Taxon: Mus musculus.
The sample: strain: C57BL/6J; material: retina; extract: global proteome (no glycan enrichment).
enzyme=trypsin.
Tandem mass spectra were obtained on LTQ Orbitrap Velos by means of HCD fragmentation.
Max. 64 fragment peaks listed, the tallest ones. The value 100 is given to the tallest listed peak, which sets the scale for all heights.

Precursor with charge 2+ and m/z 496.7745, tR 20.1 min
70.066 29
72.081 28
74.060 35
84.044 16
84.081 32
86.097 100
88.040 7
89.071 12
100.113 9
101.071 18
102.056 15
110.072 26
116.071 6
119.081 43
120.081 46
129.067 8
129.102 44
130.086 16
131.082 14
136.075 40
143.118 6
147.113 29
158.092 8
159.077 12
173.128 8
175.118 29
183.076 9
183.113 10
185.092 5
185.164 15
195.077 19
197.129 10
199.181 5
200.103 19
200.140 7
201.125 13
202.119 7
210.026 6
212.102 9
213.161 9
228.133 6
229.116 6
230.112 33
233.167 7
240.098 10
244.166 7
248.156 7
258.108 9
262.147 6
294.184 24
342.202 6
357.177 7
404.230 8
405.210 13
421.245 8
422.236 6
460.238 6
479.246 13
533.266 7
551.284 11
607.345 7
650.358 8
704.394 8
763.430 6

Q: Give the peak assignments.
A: 147.113 = y1 | 294.184 = y2 | 422.236 = y3 | 551.284 = y4 | 650.358 = y5 | 763.430 = y6 | 230.112 = b2 | 129.102 = y1-H2O | 130.086 = y1-NH3 | 404.230 = y3-H2O | 405.210 = y3-NH3 | 533.266 = y4-H2O | 212.102 = b2-H2O | 74.060 = a1 | 202.119 = a2 | 342.202 = int. LVE | 357.177 = int. VEQ | 72.081 = immonium V | 84.044 = immonium E-H2O | 84.081 = immonium K-NH3 | 86.097 = immonium L/I | 101.071 = immonium Q | 102.056 = immonium E | 120.081 = immonium F

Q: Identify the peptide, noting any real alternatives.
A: {"TQLVEQFK": "very high"}

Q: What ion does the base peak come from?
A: mz=86.097; ion=immonium L/I; description=the immonium ion of leucine or isoleucine

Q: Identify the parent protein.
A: SLIT-ROBO Rho GTPase-activating protein 3 (Srgap3, Q812A2), residues 26 to 33.